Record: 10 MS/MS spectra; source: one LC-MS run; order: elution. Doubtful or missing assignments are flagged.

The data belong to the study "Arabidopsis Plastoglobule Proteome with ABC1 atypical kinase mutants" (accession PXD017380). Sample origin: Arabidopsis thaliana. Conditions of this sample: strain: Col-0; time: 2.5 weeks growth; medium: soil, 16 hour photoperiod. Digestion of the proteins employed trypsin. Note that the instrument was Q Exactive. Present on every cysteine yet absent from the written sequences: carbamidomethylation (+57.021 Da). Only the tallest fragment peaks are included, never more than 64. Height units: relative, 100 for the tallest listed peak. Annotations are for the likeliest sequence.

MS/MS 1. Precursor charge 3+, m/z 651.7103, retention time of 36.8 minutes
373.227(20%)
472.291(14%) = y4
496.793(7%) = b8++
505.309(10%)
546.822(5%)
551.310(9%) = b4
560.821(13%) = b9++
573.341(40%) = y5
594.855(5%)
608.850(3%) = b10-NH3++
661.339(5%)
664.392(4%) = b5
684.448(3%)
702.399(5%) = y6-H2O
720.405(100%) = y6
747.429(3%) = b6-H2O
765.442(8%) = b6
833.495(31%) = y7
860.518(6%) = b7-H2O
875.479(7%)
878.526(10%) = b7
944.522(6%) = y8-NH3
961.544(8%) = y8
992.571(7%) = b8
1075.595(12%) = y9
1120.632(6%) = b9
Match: VKHWITINQLFTVPTR 0.99
Bonds covered: 9 of 15 | Stretches of unproven order: V1-W4, V13-R16

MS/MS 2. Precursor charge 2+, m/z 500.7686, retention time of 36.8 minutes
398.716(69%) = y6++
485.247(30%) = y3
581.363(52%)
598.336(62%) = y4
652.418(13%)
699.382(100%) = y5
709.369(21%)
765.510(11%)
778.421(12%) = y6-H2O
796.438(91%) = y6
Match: GFPTIYFR 0.99
Bonds covered: 4 of 7 | Stretches of unproven order: G1-F2, Y6-R8

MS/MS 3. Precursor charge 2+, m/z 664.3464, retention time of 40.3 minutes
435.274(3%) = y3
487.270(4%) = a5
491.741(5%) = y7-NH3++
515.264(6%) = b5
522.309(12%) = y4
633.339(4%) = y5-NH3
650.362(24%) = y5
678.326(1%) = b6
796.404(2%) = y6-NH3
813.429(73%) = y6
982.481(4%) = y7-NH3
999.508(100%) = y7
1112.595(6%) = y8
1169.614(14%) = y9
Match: ASGLWYQSFLR 0.99
Bonds covered: 7 of 10 | Stretches of unproven order: A1-S2, F9-R11

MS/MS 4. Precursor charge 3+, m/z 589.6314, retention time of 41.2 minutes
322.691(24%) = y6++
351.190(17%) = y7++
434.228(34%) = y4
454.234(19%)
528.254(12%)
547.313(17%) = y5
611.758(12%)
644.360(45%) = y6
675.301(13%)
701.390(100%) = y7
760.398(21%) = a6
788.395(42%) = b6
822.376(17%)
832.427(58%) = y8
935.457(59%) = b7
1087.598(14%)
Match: IFFHGWFMGPLTEGK 0.90
Bonds covered: 6 of 14 | Stretches of unproven order: I1-W6, T12-K15

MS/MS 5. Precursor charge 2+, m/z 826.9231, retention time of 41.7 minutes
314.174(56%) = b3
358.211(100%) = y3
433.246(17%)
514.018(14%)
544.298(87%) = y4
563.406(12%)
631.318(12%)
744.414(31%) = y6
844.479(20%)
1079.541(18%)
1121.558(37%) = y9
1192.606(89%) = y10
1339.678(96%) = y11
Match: AELFADYVSIWPNK 0.90
Bonds covered: 6 of 13 | Stretches of unproven order: A1-L3, D6-V8, S9-I10, P12-K14

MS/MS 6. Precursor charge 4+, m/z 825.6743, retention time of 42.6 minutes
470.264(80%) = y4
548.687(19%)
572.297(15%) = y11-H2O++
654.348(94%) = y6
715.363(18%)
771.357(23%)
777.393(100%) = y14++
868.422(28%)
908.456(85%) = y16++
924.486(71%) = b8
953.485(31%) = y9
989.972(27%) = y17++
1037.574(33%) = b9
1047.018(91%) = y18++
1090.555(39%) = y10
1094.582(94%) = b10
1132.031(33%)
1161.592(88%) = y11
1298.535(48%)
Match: LLKGSYDFLGLNYYVTQYAHALDPSPPEK 0.90
Bonds covered: 12 of 28 | Stretches of unproven order: L1-F8, Y14-V15, T16-Y18, A21-D23, P24-S25, P26-K29

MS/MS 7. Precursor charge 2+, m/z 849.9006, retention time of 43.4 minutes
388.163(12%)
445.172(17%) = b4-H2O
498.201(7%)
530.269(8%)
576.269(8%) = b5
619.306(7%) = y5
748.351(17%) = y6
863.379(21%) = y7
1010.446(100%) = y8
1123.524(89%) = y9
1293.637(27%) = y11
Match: EEFGLIFDELDDTR 0.90
Bonds covered: 6 of 13 | Stretches of unproven order: E1-F3, G4-L5, L10-R14

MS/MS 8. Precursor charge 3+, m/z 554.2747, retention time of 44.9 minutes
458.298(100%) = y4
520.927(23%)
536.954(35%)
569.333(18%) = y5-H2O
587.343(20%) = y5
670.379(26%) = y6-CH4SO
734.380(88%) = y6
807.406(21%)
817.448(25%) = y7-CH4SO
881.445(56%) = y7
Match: EFFLGWFM[+15.9949]EPLTK 0.90
Bonds covered: 4 of 12 | Stretches of unproven order: E1-W6, P10-K13

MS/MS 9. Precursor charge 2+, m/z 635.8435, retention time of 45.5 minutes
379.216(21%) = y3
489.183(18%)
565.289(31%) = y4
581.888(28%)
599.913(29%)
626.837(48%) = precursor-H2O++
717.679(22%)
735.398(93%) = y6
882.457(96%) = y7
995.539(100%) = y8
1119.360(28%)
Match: QFLFGLWGFR 0.99
Bonds covered: 5 of 9 | Stretches of unproven order: Q1-F2, G5-L6, G8-R10

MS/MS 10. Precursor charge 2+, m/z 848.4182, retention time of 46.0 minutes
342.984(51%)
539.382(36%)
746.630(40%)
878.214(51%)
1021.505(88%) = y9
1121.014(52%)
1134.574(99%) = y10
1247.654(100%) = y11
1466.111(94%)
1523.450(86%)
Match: MMWLIDELGVEGFR 0.60